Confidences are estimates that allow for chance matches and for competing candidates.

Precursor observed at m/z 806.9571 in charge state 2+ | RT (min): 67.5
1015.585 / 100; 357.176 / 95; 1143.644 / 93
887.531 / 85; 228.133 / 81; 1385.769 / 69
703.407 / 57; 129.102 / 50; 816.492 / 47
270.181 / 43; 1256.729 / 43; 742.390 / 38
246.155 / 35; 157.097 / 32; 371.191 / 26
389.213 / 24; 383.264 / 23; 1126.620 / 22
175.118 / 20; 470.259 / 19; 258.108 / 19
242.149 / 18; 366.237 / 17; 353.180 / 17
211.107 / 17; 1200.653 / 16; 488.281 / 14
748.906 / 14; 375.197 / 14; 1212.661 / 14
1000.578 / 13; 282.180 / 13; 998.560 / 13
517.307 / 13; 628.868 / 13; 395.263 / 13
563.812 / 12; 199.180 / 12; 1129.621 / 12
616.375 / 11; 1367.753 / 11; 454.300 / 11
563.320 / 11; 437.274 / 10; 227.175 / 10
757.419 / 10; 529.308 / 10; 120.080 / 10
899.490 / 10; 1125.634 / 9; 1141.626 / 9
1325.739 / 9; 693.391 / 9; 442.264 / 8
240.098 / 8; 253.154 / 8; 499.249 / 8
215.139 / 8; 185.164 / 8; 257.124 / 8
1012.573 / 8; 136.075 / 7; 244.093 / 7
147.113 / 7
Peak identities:
y1 +R: 175.118
y2 +A: 246.155
y3 +E: 375.197
y4 +L: 488.281
y5 +K: 616.375
y6 +S: 703.407
y7 +I: 816.492
y8 +A: 887.531
y9 +Q: 1015.585
y10 +Q: 1143.644
y11 +L: 1256.729
y11²⁺: 628.868
y12 +E: 1385.769
y12²⁺: 693.391
y13²⁺ +Q: 757.419
b2 +VQ: 228.133
b3 +E: 357.176
b4 +L: 470.259
b10²⁺: 563.320
b12 +LE: 1367.753
y9-NH3: 998.560
y10-NH3: 1126.620
y10-NH3²⁺: 563.812
y13-NH3²⁺: 748.906
b2-NH3: 211.107
a4: 442.264
int QE-H2O: 240.098
int LQ: 242.149
int QQ: 257.124
int QE: 258.108
int QEL-H2O: 353.180
int QEL: 371.191
int QELQ: 499.249
Putative IDs:
- VQELQQAISKLEAR - 0.99
Calculated mass: 1611.8944 Da; Precursor mass error: +3.2 ppm; Bonds covered: 13 of 13; Observed mass: 1611.900 Da; Order not fixed by the main ion series: none

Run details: Origin (species): Homo sapiens. Fragmentation: HCD.